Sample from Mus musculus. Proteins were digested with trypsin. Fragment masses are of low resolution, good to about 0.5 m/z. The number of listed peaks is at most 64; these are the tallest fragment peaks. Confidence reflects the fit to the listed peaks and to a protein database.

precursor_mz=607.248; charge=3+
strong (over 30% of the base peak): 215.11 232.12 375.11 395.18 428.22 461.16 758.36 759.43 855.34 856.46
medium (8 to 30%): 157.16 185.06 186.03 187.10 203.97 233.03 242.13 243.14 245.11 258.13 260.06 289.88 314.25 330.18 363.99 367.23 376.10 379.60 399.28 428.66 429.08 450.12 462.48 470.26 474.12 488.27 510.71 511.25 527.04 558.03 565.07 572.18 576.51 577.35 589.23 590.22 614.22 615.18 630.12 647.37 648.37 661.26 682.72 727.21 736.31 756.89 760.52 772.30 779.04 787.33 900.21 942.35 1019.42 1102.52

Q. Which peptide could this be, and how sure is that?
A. C[Carbamidomethyl]VDVDEC[Carbamidomethyl]SPPAEPC[Carbamidomethyl]GK (0.99)

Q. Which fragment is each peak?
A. 461.16: y4+, 758.36: y7+, 855.34: y8+, 428.22: y8++, 232.12: a2+, 375.11: b3+, 856.46: y8+ 13C, 759.43: y7+ 13C, 589.23: b5+, 474.12: b4+, 590.22: y5+, 260.06: b2+, 942.35: y9+, 203.97: y2+, 661.26: y6+, 379.60: y7++, 363.99: y3+, 187.10: y2-NH3+, 572.18: y5-H2O+ or b5-NH3+, 1102.52: y10+

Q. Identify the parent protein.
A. Fibulin-1 (Fbln1, Q08879), residues 356 to 371.

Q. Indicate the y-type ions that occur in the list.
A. y2, y3, y4, y5, y6, y7, y8, y9 and y10.

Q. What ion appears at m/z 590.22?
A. Peak m/z 590.22 -> y5+: the last 5 residues (EPCGK), charge 1+.

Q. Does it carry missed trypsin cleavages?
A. Missed cleavages: none.